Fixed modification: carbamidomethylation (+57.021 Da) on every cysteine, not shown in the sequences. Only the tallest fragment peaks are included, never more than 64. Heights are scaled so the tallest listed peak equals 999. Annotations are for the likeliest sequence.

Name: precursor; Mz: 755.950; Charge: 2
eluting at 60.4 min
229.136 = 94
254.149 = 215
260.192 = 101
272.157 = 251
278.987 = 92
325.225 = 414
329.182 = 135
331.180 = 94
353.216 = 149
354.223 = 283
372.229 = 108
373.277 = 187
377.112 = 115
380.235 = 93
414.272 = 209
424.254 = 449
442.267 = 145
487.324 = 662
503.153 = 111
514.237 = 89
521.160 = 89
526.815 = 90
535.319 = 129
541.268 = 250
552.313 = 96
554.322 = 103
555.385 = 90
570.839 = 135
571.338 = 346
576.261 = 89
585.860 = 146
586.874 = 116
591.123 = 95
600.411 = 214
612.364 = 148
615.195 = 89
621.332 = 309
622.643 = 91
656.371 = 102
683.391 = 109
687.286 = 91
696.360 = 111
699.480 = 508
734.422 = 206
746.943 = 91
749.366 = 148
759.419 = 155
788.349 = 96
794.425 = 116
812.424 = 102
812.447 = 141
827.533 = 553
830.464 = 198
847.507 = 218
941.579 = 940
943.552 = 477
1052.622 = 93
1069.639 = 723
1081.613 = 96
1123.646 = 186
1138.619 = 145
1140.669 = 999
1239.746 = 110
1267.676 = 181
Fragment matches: y3 +LIK = 373.277, y4 +N = 487.324, y5 +L = 600.411, y6 +V = 699.480, y7 +Q = 827.533, y7^2+ = 414.272, y8 +N = 941.579, y9 +Q = 1069.639, y9^2+ = 535.319, y10 +A = 1140.669, y10^2+ = 570.839, y11 +V = 1239.746, b3 +GLT = 272.157, b5 +VA = 442.267, b8 +QNQ = 812.424, b11 +VLN = 1138.619, y9-17 = 1052.622, y9-17^2+ = 526.815, y10-17 = 1123.646, b3-18 = 254.149, b4-18 = 353.216, b5-18 = 424.254, b6-18 = 552.313, b8-18 = 794.425, precursor-18^2+ = 746.943
Top candidate: GLTVAQNQVLNLIK
Assignment confidence: almost certain, 99%
Modifications: none; Elemental formula: C67H119N19O20; Explained intensity: 55%; Backbone bonds with an ion: 9 of 13; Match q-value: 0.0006; Protein: Replication protein A 32 kDa subunit (RPA2, P15927); Residues: 204-217; Precursor neutral mass: 1509.885 Da

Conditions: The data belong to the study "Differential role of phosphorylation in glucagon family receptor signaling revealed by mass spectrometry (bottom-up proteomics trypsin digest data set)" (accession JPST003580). Material from Homo sapiens was analysed. Experimental condition: strain: FreeStyle 293-F; material: cells; treatment: biotinylated GCGR antagonist; dose: 1 µM; time: 10 min. Proteolysis: trypsin.